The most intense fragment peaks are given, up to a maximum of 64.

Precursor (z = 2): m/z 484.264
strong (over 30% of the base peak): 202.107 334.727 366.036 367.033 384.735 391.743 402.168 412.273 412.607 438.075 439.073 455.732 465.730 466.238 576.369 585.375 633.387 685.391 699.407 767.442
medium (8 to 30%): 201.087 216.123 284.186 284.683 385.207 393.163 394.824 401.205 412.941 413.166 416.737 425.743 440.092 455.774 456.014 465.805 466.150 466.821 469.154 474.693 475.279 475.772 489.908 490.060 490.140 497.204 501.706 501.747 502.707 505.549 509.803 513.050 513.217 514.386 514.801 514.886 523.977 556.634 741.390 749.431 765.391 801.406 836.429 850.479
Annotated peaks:
- y8, 767.44
- b2 +AE, 201.09
- b8, 765.39
- b9 +A, 836.43
- y8-H2O, 749.43
Top candidate: AEAGLHVSAL
Probability correct: 0.90
Molecular formula: C42H70N12O14
Explained intensity: 7%
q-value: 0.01
Measured neutral mass: 966.513 Da

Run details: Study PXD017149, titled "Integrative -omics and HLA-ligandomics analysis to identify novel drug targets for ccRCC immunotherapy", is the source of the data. Sample: Homo sapiens. Sample conditions: material: tumor tissue; clinical group: clear cell renal cell carcinoma; extract: HLA class I peptides (W6/32 immunoprecipitation). The experiment did not involve protease digestion of the sample. MS/MS on LTQ Orbitrap, fragmentation by CID.